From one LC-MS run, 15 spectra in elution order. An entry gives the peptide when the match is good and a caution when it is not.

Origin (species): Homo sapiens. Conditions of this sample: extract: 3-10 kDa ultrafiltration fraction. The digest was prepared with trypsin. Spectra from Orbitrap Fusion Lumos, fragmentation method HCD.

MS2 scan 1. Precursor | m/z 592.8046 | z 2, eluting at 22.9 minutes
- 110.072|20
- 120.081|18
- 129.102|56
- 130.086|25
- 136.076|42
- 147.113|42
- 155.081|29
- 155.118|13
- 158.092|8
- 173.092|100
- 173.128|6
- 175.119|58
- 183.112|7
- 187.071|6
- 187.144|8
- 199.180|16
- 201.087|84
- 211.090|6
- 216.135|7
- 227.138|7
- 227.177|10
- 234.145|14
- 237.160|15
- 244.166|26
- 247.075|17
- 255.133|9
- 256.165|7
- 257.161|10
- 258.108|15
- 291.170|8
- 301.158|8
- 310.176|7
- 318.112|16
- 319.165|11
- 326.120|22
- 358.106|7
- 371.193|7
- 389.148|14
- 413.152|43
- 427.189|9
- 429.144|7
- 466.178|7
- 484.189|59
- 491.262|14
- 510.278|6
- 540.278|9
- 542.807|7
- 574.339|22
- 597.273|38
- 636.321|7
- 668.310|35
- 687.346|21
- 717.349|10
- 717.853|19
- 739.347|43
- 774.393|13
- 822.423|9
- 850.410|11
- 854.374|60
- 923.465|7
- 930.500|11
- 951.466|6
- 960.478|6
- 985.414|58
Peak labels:
| m/z | ion |
|---|---|
| 147.11 | y1 +K |
| 234.15 | y2 +S |
| 427.19 | b3 +[Delta:H(2)C(2)]-RED |
| 540.28 | b4 +I |
| 687.35 | b5 +F |
| 850.41 | b6 +Y |
| 951.47 | b7 +T |
| 129.10 | y1-H2O |
| 130.09 | y1-NH3 |
| 216.14 | y2-H2O |
| 371.19 | y6-NH3^2 |
| 923.47 | a7 |
| 120.08 | imm(F) |
| 136.08 | imm(Y) |
What it could be:
#1 [Delta:H(2)C(2)]-REDIFYTSK | 30%
#2 something unlisted | 70%

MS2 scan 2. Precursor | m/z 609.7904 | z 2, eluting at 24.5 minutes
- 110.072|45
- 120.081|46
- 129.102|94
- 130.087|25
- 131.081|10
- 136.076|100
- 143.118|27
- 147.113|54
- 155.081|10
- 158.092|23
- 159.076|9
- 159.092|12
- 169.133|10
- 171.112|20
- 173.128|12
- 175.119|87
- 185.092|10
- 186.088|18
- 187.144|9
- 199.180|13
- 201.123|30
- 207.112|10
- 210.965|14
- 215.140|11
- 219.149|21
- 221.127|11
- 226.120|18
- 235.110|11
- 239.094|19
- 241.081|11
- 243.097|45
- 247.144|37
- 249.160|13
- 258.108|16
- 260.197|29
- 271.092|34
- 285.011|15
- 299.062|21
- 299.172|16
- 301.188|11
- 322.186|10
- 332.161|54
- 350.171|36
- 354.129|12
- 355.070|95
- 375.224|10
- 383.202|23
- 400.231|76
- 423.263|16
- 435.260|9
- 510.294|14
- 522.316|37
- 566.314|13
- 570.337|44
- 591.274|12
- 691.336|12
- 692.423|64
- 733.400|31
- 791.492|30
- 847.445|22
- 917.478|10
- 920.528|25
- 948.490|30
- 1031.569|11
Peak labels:
| m/z | ion |
|---|---|
| 175.12 | y1 +R |
| 400.23 | y3 +PQ |
| 570.34 | y5 +GI |
| 733.40 | y6 +Y |
| 847.45 | y7 +N |
| 948.49 | y8 +T |
| 271.09 | b2 +[Delta:H(2)C(2)]-DE |
| 158.09 | y1-NH3 |
| 383.20 | y3-NH3 |
| 354.13 | b3-H2O |
| 243.10 | a2 |
| 136.08 | imm(Y) |
What it could be:
#1 [Delta:H(2)C(2)]-DETNYGIPQR | 85%
#2 something unlisted | 15%
Theoretical neutral mass: 1217.5677 Da; Residues the ladder does not order: D1-E2, G6-I7, P8-Q9

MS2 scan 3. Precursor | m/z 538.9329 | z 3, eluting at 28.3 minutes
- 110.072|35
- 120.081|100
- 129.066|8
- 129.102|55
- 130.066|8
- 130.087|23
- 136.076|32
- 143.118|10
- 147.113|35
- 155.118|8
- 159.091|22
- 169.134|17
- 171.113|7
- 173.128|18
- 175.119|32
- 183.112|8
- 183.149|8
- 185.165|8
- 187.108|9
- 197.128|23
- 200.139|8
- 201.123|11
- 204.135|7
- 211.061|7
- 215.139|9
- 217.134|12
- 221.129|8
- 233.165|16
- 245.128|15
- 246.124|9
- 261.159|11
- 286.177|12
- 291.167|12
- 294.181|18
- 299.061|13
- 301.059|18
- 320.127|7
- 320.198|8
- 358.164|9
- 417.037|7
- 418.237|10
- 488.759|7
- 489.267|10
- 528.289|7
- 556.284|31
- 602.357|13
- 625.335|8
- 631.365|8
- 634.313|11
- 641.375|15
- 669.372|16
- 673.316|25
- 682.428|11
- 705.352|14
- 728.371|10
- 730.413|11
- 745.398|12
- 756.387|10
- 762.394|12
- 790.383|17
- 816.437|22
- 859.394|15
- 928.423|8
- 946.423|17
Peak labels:
| m/z | ion |
|---|---|
| 147.11 | y1 +K |
| 204.14 | y2 +G |
| 291.17 | y3 +S |
| 673.32 | y7 |
| 859.39 | y8 +W |
| 946.42 | y9 +S |
| 556.28 | b5 |
| 669.37 | b6 +I |
| 129.10 | y1-H2O |
| 130.09 | y1-NH3 |
| 187.11 | y2-NH3 |
| 928.42 | y9-H2O |
| 528.29 | a5 |
| 641.38 | a6 |
| 159.09 | imm(W) |
What it could be:
#1 NRPTSISWDGLD[Dehydrated]SGK | 45%
#2 NRPTSISWD[Dehydrated]GLDSGK | 40%
#3 something unlisted | 15%
The site of the modification is ambiguous.

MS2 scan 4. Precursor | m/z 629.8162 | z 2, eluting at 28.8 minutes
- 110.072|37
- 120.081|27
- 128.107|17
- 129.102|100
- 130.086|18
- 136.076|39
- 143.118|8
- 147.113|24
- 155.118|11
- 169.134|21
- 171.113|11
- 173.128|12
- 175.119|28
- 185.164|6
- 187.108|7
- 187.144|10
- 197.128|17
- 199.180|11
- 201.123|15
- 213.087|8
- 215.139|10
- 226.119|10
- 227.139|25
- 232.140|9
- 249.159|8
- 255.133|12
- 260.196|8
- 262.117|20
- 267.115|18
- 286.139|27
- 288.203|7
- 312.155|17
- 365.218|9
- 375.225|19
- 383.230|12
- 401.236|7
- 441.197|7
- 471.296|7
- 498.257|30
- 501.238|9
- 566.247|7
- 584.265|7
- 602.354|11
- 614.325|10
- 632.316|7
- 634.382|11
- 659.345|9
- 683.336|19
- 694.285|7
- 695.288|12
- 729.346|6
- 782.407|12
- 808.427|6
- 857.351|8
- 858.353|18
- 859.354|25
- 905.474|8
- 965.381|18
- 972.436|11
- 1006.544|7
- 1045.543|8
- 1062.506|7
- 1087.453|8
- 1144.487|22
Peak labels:
| m/z | ion |
|---|---|
| 147.11 | y1 +K |
| 632.32 | y5 |
| 1062.51 | y9 |
| 197.13 | b2 +[Delta:H(2)C(2)]-VA |
| 312.16 | b3 +D |
| 129.10 | y1-H2O |
| 130.09 | y1-NH3 |
| 169.13 | a2 |
| 110.07 | imm(H) |
| 136.08 | imm(Y) |
What it could be:
#1 [Delta:H(2)C(2)]-VADMALHYANK | 35%
#2 something unlisted | 65%

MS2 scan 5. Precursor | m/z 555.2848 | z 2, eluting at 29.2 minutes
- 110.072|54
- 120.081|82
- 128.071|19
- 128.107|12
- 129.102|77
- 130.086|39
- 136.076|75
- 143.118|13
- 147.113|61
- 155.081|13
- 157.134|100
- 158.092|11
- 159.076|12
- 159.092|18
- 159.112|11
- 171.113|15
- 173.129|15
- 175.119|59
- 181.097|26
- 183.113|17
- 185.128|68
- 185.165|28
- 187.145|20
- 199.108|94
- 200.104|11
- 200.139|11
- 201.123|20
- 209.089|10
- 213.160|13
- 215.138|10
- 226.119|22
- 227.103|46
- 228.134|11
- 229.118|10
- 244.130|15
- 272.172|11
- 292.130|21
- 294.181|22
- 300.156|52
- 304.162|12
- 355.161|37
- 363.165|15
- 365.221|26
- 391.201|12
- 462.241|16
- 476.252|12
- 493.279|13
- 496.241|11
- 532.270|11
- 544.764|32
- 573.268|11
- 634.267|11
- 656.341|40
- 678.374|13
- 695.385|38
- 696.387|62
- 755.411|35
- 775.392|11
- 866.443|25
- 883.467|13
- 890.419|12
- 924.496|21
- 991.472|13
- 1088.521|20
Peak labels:
| m/z | ion |
|---|---|
| 147.11 | y1 +K |
| 294.18 | y2 +F |
| 365.22 | y3 +A |
| 493.28 | y4 +Q |
| 656.34 | y5 +Y |
| 755.41 | y6 +V |
| 883.47 | y7 +Q |
| 227.10 | b2 +[Delta:H(2)C(2)]-EA |
| 355.16 | b3 +Q |
| 129.10 | y1-H2O |
| 130.09 | y1-NH3 |
| 476.25 | y4-NH3 |
| 866.44 | y7-NH3 |
| 209.09 | b2-H2O |
| 128.07 | a1 |
| 199.11 | a2 |
| 363.17 | int YQA |
| 391.20 | int QVY |
| 120.08 | imm(F) |
| 136.08 | imm(Y) |
What it could be:
#1 [Delta:H(2)C(2)]-EAQVYQAFK | 90%
Theoretical neutral mass: 1108.5553 Da; Residues the ladder does not order: E1-A2

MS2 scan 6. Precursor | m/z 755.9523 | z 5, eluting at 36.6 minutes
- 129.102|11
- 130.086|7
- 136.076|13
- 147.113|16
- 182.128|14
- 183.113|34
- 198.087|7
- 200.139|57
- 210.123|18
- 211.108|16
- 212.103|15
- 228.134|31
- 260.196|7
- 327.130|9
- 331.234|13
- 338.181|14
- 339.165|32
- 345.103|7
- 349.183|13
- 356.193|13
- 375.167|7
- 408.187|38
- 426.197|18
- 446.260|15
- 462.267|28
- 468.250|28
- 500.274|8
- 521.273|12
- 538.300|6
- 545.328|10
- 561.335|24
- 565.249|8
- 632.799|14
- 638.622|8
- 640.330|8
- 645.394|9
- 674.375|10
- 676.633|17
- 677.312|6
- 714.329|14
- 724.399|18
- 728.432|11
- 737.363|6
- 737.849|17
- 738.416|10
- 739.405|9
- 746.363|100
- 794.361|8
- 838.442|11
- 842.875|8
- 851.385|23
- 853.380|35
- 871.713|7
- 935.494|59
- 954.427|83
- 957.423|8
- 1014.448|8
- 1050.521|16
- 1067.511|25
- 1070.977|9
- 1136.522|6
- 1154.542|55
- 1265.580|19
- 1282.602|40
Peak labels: -
What it could be: none found

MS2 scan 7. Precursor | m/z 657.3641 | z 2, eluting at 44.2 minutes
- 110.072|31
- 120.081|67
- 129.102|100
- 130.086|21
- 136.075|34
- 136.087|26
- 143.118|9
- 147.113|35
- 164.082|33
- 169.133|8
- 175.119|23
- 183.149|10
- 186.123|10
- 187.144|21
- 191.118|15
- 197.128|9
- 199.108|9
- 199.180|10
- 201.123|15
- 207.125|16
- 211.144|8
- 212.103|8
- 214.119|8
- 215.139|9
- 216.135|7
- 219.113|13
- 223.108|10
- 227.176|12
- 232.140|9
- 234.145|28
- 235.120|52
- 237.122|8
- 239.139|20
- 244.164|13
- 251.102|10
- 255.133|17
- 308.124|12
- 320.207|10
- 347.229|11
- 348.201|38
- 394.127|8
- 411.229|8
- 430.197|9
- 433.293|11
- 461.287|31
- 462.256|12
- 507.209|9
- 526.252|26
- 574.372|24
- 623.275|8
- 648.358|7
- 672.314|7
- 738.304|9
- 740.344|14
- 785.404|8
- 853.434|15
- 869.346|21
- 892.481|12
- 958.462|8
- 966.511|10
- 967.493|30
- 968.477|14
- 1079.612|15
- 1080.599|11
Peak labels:
| m/z | ion |
|---|---|
| 147.11 | y1 +K |
| 234.15 | y2 +S |
| 347.23 | y3 +L |
| 462.26 | y4 +D |
| 740.34 | y6 +YD |
| 853.43 | y7 +I |
| 966.51 | y8 +I |
| 1079.61 | y9 +L |
| 164.08 | b1 +[Delta:H(2)C(2)]-H |
| 235.12 | b2 +A |
| 348.20 | b3 +L |
| 461.29 | b4 +I |
| 574.37 | b5 +I |
| 967.49 | b8 +YDD |
| 129.10 | y1-H2O |
| 130.09 | y1-NH3 |
| 216.14 | y2-H2O |
| 136.09 | a1 |
| 207.13 | a2 |
| 320.21 | a3 |
| 433.29 | a4 |
| 648.36 | precursor-H2O^2 |
| 199.18 | int LI-CO |
| 201.12 | int LS |
| 227.18 | int LI |
| 394.13 | int YDD |
| 507.21 | int IYDD |
| 110.07 | imm(H) |
| 136.08 | imm(Y) |
What it could be:
#1 [Delta:H(2)C(2)]-HALIIYDDLSK | 90%
Theoretical neutral mass: 1312.7027 Da; Residues the ladder does not order: Y6-D7

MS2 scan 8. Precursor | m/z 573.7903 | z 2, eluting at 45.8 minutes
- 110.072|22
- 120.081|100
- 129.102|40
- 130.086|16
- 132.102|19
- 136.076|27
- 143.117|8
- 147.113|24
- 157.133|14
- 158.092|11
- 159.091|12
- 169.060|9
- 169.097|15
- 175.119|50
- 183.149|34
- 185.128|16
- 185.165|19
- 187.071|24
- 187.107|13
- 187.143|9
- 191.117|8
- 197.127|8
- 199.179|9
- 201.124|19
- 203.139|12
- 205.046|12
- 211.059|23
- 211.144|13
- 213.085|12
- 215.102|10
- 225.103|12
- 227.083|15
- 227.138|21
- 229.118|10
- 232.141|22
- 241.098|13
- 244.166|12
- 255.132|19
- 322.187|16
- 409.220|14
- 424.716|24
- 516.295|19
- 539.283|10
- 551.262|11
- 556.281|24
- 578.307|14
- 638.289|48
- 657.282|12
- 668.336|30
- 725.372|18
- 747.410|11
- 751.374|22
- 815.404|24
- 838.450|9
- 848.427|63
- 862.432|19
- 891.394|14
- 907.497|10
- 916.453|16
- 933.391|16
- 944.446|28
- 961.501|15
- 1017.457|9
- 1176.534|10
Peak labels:
| m/z | ion |
|---|---|
| 132.10 | y1 +L |
| 203.14 | y2 +A |
| 668.34 | b5 |
| 815.40 | b6 +F |
| 944.45 | b7 +E |
| 185.13 | y2-H2O |
| 916.45 | a7 |
| 120.08 | imm(F) |
What it could be:
#1 [Delta:H(2)C(2)]-QRIDEFEAL | 55%
#2 something unlisted | 45%

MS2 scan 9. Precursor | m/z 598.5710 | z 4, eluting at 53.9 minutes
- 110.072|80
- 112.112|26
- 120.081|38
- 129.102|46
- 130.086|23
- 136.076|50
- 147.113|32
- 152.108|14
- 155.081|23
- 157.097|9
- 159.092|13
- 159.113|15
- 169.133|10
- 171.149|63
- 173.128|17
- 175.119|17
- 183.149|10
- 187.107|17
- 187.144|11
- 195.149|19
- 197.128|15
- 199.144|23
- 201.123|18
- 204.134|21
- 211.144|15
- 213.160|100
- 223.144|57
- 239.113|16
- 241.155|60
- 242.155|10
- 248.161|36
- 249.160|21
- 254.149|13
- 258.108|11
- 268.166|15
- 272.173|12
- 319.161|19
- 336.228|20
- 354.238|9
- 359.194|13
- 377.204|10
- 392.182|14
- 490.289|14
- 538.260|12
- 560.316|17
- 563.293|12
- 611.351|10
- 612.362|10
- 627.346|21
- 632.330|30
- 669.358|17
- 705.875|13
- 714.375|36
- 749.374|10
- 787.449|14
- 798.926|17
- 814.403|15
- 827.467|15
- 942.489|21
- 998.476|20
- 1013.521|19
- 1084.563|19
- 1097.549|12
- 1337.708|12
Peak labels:
| m/z | ion |
|---|---|
| 147.11 | y1 +K |
| 248.16 | y2 +T |
| 377.20 | y3 +E |
| 490.29 | y4 +I |
| 627.35 | y5 +H |
| 714.38 | y6 +S |
| 827.47 | y7 +L |
| 942.49 | y8 +D |
| 1013.52 | y9 +A |
| 1084.56 | y10 +A |
| 1337.71 | y13 +PGV |
| 669.36 | y13^2 |
| 241.16 | b2 +[Delta:H(2)C(2)]-LT |
| 354.24 | b3 +L |
| 632.33 | b5 +YD |
| 129.10 | y1-H2O |
| 130.09 | y1-NH3 |
| 359.19 | y3-H2O |
| 223.14 | b2-H2O |
| 336.23 | b3-H2O |
| 112.11 | a1 |
| 213.16 | a2 |
| 155.08 | int PG |
| 157.10 | int GV |
| 173.13 | int LS-CO |
| 201.12 | int LS |
| 239.11 | int HT |
| 254.15 | int PGV |
| 258.11 | int AAD |
| 392.18 | int LYD |
| 110.07 | imm(H) |
| 136.08 | imm(Y) |
What it could be:
#1 [Delta:H(2)C(2)]-LTLYDIAHTPGVAADLSHIETK | 85%
#2 something unlisted | 15%
Theoretical neutral mass: 2390.2482 Da; Residues the ladder does not order: L1-T2, Y4-D5, I6-T9, P10-V12

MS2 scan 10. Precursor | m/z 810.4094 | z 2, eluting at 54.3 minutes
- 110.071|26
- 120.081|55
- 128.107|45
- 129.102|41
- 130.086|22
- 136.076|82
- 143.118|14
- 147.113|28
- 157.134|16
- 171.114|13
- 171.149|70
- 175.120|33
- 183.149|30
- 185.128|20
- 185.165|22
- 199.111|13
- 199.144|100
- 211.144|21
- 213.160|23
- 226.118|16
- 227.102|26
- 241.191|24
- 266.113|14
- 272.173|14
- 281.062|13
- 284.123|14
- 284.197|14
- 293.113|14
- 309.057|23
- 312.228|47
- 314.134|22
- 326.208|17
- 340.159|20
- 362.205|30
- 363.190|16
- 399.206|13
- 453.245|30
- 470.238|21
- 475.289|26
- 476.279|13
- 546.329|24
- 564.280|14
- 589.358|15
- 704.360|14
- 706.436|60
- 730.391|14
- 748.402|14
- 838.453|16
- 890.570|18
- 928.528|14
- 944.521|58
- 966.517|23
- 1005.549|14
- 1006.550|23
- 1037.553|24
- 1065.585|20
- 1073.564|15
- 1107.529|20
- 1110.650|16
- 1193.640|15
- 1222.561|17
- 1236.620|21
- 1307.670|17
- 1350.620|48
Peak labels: -
What it could be: not identified

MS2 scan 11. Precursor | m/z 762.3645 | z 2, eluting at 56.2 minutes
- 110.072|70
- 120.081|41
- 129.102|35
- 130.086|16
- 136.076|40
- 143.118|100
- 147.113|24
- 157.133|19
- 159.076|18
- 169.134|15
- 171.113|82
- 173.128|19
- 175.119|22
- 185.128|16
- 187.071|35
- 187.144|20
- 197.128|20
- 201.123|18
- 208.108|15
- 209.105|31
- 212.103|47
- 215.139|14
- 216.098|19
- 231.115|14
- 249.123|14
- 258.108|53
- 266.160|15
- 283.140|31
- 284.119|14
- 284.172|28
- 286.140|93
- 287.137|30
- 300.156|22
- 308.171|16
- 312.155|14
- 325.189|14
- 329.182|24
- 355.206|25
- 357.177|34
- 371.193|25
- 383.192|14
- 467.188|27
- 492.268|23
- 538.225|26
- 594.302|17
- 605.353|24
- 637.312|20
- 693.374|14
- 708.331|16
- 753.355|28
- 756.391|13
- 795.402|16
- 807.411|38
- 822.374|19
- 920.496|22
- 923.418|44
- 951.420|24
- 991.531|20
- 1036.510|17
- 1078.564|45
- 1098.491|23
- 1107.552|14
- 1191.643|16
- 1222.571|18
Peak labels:
| m/z | ion |
|---|---|
| 175.12 | y1 +R |
| 951.42 | y8 |
| 1098.49 | y9 +F |
| 208.11 | b2-H2O |
| 753.36 | precursor-H2O^2 |
| 120.08 | imm(F) |
What it could be:
#1 QPTVFSNVTDEMR | 40%
#2 something unlisted | 60%

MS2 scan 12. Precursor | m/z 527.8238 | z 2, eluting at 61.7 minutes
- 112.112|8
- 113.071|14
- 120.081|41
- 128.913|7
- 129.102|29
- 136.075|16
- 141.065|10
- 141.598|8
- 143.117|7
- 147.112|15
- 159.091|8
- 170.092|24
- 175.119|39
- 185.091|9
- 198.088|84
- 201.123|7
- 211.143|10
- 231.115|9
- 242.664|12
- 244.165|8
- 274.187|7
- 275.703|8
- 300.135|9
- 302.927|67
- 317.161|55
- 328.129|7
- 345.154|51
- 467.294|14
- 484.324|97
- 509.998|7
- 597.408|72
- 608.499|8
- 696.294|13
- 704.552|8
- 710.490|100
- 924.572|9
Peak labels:
| m/z | ion |
|---|---|
| 175.12 | y1 +R |
| 274.19 | y2 +V |
| 484.32 | y4 +PL |
| 242.66 | y4^2 |
| 597.41 | y5 +L |
| 710.49 | y6 +L |
| 141.07 | b1 +[Delta:H(2)C(2)]-N |
| 198.09 | b2 +G |
| 345.15 | b3 +F |
| 467.29 | y4-NH3 |
| 328.13 | b3-NH3 |
| 113.07 | a1 |
| 170.09 | a2 |
| 317.16 | a3 |
| 211.14 | int LP |
| 120.08 | imm(F) |
What it could be:
#1 [Delta:H(2)C(2)]-NGFLLPLVR | 85%
#2 something unlisted | 15%
Theoretical neutral mass: 1053.6335 Da; Residues the ladder does not order: P6-L7

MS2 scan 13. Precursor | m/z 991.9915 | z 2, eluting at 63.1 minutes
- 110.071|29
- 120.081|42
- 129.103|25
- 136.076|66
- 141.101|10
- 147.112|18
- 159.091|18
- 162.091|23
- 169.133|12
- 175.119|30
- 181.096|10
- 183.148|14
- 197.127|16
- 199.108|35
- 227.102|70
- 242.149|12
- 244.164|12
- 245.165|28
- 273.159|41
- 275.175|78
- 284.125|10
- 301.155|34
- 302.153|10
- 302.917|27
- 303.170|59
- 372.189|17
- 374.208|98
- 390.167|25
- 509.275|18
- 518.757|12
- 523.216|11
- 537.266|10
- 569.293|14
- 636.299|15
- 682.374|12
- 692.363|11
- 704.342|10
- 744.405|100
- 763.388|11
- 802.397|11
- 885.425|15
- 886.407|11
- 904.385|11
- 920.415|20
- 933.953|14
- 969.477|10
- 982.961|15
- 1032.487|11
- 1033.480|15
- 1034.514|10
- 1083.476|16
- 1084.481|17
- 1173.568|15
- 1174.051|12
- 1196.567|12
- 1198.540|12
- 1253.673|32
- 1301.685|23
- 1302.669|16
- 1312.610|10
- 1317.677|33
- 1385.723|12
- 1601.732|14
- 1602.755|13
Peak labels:
| m/z | ion |
|---|---|
| 147.11 | y1 +K |
| 523.22 | y4 +DNM[Oxidation] |
| 636.30 | y5 +L |
| 1317.68 | y12 |
| 303.17 | b2 +[Delta:H(2)C(2)]-LY |
| 374.21 | b3 +A |
| 537.27 | b4 +Y |
| 129.10 | y1-H2O |
| 509.28 | y9-NH3^2 |
| 1253.67 | y12-CH4SO |
| 1032.49 | b9-H2O |
| 275.18 | a2 |
| 284.13 | int PAD |
| 390.17 | int YEP |
| 569.29 | int PADTAL |
| 136.08 | imm(Y) |
What it could be:
#1 [Delta:H(2)C(2)]-LYAYEPADTALLLDNM[Oxidation]K | 40%
#2 something unlisted | 60%

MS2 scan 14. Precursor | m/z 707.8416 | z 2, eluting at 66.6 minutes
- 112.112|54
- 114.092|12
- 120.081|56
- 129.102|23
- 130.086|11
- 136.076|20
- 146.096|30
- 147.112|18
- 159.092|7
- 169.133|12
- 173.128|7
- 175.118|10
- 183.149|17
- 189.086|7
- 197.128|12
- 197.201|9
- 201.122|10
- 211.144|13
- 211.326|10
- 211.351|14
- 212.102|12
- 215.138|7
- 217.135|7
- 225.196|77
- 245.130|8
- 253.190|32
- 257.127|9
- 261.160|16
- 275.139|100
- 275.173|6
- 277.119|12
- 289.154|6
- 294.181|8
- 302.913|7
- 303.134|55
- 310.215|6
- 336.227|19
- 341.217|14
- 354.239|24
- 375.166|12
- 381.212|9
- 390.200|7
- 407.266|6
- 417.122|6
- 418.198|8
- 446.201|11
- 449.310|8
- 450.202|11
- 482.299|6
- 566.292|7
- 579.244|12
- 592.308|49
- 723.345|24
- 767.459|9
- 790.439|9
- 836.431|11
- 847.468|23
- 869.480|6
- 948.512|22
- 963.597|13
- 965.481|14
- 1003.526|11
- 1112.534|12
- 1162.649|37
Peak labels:
| m/z | ion |
|---|---|
| 147.11 | y1 +K |
| 381.21 | y3 +YA |
| 592.31 | y5 +PN |
| 723.35 | y6 +M |
| 836.43 | y7 +I |
| 965.48 | y8 +E |
| 1112.53 | y9 +F |
| 303.13 | b2 +[Delta:H(2)C(2)]-EF |
| 450.20 | b3 +F |
| 579.24 | b4 +E |
| 129.10 | y1-H2O |
| 130.09 | y1-NH3 |
| 201.12 | y2-NH3 |
| 275.14 | a2 |
| 375.17 | int PNY |
| 390.20 | int FEI |
| 446.20 | int PNYA |
| 120.08 | imm(F) |
| 136.08 | imm(Y) |
What it could be:
#1 [Delta:H(2)C(2)]-EFFEIMPNYAK | 90%
Theoretical neutral mass: 1413.6639 Da; Residues the ladder does not order: E1-F2, P7-N8, Y9-A10

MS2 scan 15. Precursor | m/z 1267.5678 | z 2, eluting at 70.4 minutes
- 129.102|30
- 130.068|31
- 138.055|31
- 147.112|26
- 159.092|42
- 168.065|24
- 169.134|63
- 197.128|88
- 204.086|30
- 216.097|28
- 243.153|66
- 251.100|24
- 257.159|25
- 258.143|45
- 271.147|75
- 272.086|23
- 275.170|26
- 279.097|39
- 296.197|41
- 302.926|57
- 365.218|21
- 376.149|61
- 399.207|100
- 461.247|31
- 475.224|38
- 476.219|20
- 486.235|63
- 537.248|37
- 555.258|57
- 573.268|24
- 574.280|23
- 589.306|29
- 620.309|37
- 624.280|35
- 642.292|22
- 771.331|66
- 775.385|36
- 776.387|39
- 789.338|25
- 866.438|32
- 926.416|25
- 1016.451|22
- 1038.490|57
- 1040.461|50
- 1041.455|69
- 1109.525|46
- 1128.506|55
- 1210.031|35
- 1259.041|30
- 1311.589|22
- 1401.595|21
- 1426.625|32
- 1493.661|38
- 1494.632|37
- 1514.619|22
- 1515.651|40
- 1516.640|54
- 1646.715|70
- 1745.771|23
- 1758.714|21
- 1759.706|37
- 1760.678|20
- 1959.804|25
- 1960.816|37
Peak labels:
| m/z | ion |
|---|---|
| 147.11 | y1 +K |
| 620.31 | y5 |
| 866.44 | y7 +FV |
| 1038.49 | y9 +GD |
| 1109.53 | y10 +A |
| 1311.59 | y12 +AM |
| 1426.63 | y13 +D |
| 1646.72 | y15 +GY |
| 1745.77 | y16 +V |
| 271.15 | b2 +[Delta:H(2)C(2)]-IM |
| 399.21 | b3 +Q |
| 486.24 | b4 +S |
| 573.27 | b5 +S |
| 789.34 | b7 +SE |
| 129.10 | y1-H2O |
| 258.14 | y2-H2O |
| 555.26 | b5-H2O |
| 642.29 | b6-H2O |
| 771.33 | b7-H2O |
| 243.15 | a2 |
| 1259.04 | precursor-NH3^2 |
What it could be:
#1 [Delta:H(2)C(2)]-IMQSSSEVGYDAMAGDFVNMVEK | 90%
Theoretical neutral mass: 2533.1175 Da; Residues the ladder does not order: I1-M2, S6-E7, G9-Y10, A12-M13, G15-D16, F17-V18, N19-E22